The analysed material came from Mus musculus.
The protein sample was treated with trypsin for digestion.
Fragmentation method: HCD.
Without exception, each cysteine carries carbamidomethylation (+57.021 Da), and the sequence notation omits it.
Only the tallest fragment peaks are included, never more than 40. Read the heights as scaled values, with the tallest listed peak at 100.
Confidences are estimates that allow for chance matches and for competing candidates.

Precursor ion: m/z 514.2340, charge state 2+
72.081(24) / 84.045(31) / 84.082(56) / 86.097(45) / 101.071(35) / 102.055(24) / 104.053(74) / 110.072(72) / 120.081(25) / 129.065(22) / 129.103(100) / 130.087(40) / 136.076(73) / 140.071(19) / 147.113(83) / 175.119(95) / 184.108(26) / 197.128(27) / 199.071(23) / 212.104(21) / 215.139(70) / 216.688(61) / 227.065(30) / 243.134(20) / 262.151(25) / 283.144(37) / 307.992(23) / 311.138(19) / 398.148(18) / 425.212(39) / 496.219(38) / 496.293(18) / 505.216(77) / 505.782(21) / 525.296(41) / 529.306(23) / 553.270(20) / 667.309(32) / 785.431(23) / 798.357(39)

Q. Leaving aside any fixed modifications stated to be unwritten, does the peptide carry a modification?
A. No.

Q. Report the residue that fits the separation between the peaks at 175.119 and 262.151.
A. They sit 87.032 apart, and that matches serine (S) (residue mass 87.032).

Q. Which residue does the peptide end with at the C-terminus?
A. That is arginine (R).

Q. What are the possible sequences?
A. {"QTMNQYSR": "confident, 99%"}

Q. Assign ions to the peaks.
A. 84.045 = Q-NH3 immonium | 101.071 = a1 | 104.053 = M immonium | 136.076 = Y immonium | 175.119 = y1 | 212.104 = b2-H2O | 262.151 = y2 | 425.212 = y3 | 553.270 = y4 | 667.309 = y5 | 798.357 = y6

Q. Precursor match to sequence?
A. theoretical_mz=514.2349; error=-1.8 ppm.